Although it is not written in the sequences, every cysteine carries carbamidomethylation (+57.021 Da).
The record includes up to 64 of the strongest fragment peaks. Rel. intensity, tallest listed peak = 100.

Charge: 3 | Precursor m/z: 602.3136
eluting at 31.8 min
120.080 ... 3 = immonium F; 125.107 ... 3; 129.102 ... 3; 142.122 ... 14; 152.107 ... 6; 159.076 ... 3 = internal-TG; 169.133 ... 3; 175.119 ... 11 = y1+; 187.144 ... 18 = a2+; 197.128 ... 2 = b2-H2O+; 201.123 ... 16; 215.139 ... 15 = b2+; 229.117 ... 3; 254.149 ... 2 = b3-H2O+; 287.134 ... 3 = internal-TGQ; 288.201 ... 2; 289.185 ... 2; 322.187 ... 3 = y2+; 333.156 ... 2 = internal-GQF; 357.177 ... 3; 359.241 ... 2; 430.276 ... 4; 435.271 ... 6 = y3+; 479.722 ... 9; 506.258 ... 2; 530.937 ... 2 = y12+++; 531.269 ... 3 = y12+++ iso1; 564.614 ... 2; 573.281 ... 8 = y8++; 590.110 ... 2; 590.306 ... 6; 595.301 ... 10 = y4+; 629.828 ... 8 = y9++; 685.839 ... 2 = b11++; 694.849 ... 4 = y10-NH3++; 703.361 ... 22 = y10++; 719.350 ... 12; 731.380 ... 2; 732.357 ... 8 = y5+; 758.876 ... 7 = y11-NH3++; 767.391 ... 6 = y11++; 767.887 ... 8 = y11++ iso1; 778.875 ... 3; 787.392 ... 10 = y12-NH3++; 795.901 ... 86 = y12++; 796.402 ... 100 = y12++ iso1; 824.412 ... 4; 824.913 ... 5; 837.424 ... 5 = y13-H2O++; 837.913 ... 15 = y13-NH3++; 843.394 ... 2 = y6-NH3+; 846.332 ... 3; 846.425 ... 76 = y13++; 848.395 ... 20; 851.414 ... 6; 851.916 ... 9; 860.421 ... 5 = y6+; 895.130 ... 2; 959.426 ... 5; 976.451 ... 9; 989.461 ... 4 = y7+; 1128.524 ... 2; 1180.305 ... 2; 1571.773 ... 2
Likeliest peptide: LTGQFIREQHCLFR
Assignment confidence: high, 99%
PTMs: only the fixed ones | Chemical formula: C80H125N25O21S | Calculated mass: 1803.9203 Da | Error: -0.7 ppm | Taxon: Homo sapiens

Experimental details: Digested with trypsin. What were the spectra measured on? Orbitrap Fusion.